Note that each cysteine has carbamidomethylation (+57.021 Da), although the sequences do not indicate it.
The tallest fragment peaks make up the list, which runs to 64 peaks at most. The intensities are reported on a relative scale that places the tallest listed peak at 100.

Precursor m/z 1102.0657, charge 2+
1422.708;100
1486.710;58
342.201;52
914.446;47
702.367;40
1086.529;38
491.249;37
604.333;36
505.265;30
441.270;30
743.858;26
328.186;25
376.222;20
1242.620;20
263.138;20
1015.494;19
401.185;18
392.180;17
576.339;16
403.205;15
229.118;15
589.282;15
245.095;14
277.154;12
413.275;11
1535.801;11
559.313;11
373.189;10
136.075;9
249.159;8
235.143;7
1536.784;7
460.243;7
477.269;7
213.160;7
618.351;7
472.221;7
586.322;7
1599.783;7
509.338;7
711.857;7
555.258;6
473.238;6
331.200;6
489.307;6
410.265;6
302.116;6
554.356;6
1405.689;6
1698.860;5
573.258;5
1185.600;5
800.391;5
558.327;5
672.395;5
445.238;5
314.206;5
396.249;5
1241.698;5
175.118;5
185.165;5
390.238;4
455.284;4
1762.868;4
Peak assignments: 175.118 (y1), 403.205 (y4), 589.282 (y5), 702.367 (y6), 914.446 (y8), 1015.494 (y9), 1086.529 (y10), 1185.600 (y11), 1242.620 (y12), 1486.710 (y14), 743.858 (y14++), 1599.783 (y15), 1762.868 (y16), 229.118 (b2), 342.201 (b3), 441.270 (b4), 604.333 (b5), 1422.708 (y14-CH4SO), 711.857 (y14-CH4SO++), 1535.801 (y15-CH4SO), 1698.860 (y16-CH4SO), 586.322 (b5-H2O), 314.206 (a3), 413.275 (a4), 576.339 (a5), 185.165 (internal IV-CO), 213.160 (internal IV), 235.143 (internal VY-CO), 245.095 (internal PM(ox)), 249.159 (internal YL-CO), 263.138 (internal VY), 277.154 (internal YL), 302.116 (internal PM(ox)G), 328.186 (internal DIV), 376.222 (internal IVY), 401.185 (internal PM(ox)GV), 472.221 (internal DIWG), 489.307 (internal IVYL), 491.249 (internal DIVY), 136.075 (imm Y)
Proposed peptides:
- LDIVYLPM(ox)GVATPDIWGGNR (99%)
Mods: oxidation on M8
Calculated mass: 2202.1143 Da
Precursor mass error: +1.1 ppm
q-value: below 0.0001
Precursor neutral mass: 2202.117 Da
Stretches of unproven order: L1-D2, P7-M8, P13-D14, G17-N19

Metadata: Digestion: trypsin. Instrument: Q Exactive; fragmentation: HCD.